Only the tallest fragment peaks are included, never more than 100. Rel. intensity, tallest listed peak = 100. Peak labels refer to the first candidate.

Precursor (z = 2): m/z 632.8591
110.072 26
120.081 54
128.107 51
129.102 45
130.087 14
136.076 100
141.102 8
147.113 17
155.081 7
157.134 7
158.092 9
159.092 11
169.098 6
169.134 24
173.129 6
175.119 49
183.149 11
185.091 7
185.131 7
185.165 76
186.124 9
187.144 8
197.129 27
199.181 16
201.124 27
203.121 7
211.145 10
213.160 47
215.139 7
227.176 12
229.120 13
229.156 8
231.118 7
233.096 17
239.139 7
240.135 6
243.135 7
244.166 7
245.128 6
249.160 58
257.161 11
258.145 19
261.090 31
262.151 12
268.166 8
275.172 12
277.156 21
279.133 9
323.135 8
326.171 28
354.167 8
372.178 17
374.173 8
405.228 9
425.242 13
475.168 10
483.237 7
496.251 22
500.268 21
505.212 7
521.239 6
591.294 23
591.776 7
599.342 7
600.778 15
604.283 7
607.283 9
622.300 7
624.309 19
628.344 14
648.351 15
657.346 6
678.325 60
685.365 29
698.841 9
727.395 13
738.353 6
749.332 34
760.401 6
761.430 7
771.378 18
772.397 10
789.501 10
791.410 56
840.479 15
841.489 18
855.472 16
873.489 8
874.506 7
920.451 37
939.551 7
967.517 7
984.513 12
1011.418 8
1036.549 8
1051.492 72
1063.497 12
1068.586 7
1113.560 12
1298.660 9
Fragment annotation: 175.12 y1 +R, 500.27 y4 +PPM, 599.34 y5 +V, 727.40 y6 +Q, 840.48 y7 +L, 939.55 y8 +V, 1068.59 y9 +E, 197.13 b2 +(+26)-VA, 326.17 b3 +E, 425.24 b4 +V, 158.09 y1-NH3, 483.24 y4-NH3, 169.13 a2
Likeliest peptide: (+26)-VAEVLQVPPMR
Match probability: 40%
Also possible: none found
Neutral mass: 1263.704 Da

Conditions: organism=Homo sapiens. The sample: strain: HEK293T; material: cells; treatment: bait: NME4. Digestion of the proteins employed trypsin. Precursors were fragmented using HCD; instrument: Q Exactive HF.